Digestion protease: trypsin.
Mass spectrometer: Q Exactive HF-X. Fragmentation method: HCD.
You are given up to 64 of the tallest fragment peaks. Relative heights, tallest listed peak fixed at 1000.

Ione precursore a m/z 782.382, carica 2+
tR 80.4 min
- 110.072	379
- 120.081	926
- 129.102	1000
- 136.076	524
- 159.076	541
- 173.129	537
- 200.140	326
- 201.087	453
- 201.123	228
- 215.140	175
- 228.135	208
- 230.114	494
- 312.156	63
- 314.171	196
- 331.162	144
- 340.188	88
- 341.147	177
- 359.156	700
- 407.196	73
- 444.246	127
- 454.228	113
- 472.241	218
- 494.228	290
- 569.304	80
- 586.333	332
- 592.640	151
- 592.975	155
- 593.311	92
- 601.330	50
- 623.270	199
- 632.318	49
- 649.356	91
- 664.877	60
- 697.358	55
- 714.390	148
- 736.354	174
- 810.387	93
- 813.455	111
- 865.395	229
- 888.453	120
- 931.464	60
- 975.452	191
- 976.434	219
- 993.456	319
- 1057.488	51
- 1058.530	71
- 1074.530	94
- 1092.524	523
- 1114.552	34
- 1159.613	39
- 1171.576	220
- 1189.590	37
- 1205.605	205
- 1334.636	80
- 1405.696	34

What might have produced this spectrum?
SAAEIVQEIESMEK
Confidence: confident
Next best: -

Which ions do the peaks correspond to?
129.102 is y1-H2O | 159.076 is b2 | 200.140 is int VQ-CO | 201.087 is int AE | 228.135 is int VQ | 230.114 is b3 | 314.171 is int AEI | 331.162 is a4 | 341.147 is b4-H2O | 359.156 is b4 | 407.196 is y3 | 444.246 is a5 | 454.228 is b5-H2O | 472.241 is b5 | 494.228 is y4 | 623.270 is y5 | 736.354 is y6 | 865.395 is y7 | 975.452 is y8-H2O | 976.434 is y8-NH3 | 993.456 is y8 | 1092.524 is y9 | 1205.605 is y10 | 1405.696 is y12

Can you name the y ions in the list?
y3, y4, y5, y6, y7, y8, y9, y10 and y12.

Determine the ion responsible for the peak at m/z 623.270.
m/z 623.270 is labelled y5, which refers to the last 5 residues (ESMEK), charge 1+.

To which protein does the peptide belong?
E3 ubiquitin-protein ligase RAD18 (Rad18, Q9QXK2), residues 296 to 309.

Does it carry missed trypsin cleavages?
It has none.